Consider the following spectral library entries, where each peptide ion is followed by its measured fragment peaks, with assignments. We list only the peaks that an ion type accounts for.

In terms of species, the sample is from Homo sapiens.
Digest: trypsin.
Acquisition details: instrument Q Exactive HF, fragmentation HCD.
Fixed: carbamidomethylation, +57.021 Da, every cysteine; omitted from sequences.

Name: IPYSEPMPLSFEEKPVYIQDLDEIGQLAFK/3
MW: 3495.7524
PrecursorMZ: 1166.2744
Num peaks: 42
261.124 16 internal PY
294.181 17 y2
348.156 13 internal PYS
360.193 11 internal PVY
365.220 13 y3
374.208 12 b3
461.243 11 b4
477.199 35 internal PYSE
478.302 11 y4
562.288 13 a5
572.272 25 b5-H2O
574.286 8 internal PLSFE
590.282 42 b5
663.383 36 y6
703.330 11 internal PLSFEE
776.473 14 y7
818.379 34 b7
905.512 22 y8
915.435 8 b8
1020.537 22 y9
1028.515 16 b9
1115.547 8 b10
1133.628 23 y10
1160.603 9 precursor-NH3³⁺
1248.653 27 y11
1262.617 8 b11
1340.197 27 y23²⁺
1340.699 56 y23²⁺ isotope
1359.686 18 y12-NH3
1376.706 31 y12
1391.647 11 b12
1454.250 47 y25²⁺
1454.745 100 y25²⁺ isotope
1489.789 25 y13
1520.689 18 b13
1562.287 10 y27²⁺
1562.782 26 y27²⁺ isotope
1643.812 9 y28²⁺
1644.316 21 y28²⁺ isotope
1648.813 8 b14
1652.858 28 y14
1848.994 79 y16
Match probability: 90%

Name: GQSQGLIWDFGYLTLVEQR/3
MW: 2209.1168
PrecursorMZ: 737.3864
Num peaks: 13
159.092 36 imm(W)
175.119 51 y1
186.087 25 b2
303.177 30 y2
432.219 31 y3
531.290 66 y4
644.374 54 y5
745.425 100 y6
858.509 56 y7
985.493 17 b9
1021.562 23 y8
1078.595 36 y9
1340.687 16 y11
Match probability: 99%